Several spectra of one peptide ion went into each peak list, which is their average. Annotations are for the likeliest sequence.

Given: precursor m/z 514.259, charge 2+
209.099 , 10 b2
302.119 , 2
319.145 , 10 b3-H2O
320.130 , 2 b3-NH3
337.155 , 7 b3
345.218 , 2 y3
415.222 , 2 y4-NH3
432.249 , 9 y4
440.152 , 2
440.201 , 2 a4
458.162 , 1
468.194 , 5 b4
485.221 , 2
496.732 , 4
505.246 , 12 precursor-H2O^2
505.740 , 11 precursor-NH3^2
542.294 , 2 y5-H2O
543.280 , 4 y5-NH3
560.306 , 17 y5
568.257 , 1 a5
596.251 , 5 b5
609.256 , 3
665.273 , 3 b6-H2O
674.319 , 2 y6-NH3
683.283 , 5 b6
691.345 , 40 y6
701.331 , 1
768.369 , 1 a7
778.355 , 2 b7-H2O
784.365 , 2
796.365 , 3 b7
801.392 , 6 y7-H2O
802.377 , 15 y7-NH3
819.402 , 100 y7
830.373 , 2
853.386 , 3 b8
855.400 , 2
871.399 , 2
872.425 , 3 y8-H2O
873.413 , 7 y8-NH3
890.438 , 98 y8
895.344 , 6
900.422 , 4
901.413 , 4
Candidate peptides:
1. HAQMQSLGR | 99%
PTMs: none | Bond coverage: 8 of 8

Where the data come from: organism=Zea mays. These are CID spectra.